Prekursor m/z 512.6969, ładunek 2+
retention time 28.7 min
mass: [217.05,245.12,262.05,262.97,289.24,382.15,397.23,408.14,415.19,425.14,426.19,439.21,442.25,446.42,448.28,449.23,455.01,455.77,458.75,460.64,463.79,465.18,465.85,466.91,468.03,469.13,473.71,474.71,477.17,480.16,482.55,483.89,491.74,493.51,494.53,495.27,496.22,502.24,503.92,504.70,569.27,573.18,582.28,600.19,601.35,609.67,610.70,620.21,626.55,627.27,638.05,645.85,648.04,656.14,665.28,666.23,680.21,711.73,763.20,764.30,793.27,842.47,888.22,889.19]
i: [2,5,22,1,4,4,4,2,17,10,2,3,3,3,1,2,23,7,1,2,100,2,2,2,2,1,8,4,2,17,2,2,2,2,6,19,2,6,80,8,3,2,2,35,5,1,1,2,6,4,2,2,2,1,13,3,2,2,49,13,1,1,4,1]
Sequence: FNYSGS[+79.9663]GGR (0.99)
PTMs: phosphorylation on S6
Mass error: -1.8 ppm
Backbone bonds with an ion: 4 of 8
Stretches of unproven order: F1-N2, S4-G5, G7-R9
What each peak is: 245.12 b2-17, 262.05 b2, 289.24 y3, 382.15 y7^2+, 397.23 a3, 408.14 b3-17, 415.19 y5-98, 425.14 b3, 426.19 b3 isotope, 463.79 precursor-98^2+, 495.27 b4-17 or y5-18, 502.24 y6-98, 503.92 precursor-18^2+, 569.27 b5, 600.19 y6, 601.35 y6 isotope, 665.28 y7-98, 666.23 y7-98 isotope, 763.20 y7, 764.30 y7 isotope

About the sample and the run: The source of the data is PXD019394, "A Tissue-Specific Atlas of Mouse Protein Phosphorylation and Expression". The sample material stems from Mus musculus. The sample: run type: fraction series; material: testis; extract: phosphopeptides, SCX-IMAC enrichment; fraction: 5. Protease used: trypsin. Note that the data were acquired on LTQ Orbitrap with CID fragmentation. Fragment m/z values are accurate only to about 0.5.